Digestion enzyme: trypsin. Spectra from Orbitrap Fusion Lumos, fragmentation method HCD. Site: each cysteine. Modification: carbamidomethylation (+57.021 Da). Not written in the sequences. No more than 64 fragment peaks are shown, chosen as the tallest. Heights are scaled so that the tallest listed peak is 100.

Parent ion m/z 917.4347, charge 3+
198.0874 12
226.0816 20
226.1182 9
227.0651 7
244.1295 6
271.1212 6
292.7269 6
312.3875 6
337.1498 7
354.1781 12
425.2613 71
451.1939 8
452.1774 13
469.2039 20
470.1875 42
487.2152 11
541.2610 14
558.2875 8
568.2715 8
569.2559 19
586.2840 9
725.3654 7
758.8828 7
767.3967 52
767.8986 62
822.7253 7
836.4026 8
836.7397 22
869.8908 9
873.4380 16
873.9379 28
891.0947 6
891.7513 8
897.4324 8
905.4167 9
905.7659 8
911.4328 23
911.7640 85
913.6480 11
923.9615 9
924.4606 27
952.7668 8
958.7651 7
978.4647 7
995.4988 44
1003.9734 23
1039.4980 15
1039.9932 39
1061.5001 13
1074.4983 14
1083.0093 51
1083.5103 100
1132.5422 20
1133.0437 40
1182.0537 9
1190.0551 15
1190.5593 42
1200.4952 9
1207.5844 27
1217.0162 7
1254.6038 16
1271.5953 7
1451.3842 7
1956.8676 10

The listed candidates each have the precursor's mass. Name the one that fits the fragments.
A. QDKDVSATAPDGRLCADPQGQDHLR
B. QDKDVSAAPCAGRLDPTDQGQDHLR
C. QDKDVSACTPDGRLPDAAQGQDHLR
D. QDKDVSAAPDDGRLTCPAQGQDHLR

(C)
The number of matched b and y ions is 9 for A, 9 for B, 15 for C and 10 for D.

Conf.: confident
Peak assignments: 425.2613 = y3, 725.3654 = y6, 924.4606 = y8, 995.4988 = y9, 1207.5844 = y11, 767.3967 = y14++, 873.4380 = y16++, 923.9615 = y17++, 1003.9734 = y18++, 1039.4980 = y19++, 1083.0093 = y20++, 1132.5422 = y21++, 1190.0551 = y22++, 487.2152 = b4, 586.2840 = b5, 836.4026 = y7-NH3, 978.4647 = y9-NH3, 1190.5593 = y11-NH3, 758.8828 = y14-NH3++, 1074.4983 = y20-NH3++, 226.0816 = b2-H2O, 227.0651 = b2-NH3, 354.1781 = b3-H2O, 469.2039 = b4-H2O, 470.1875 = b4-NH3, 568.2715 = b5-H2O, 569.2559 = b5-NH3, 1200.4952 = b11-NH3, 869.8908 = b16-NH3++, 905.4167 = b17-NH3++, 558.2875 = a5, 911.4328 = parent-H2O+++, 911.7640 = parent-NH3+++, 244.1295 = internal-DK, 767.8986 = y14++ isotope, 873.9379 = y16++ isotope, 1083.5103 = y20++ isotope, 1133.0437 = y21++ isotope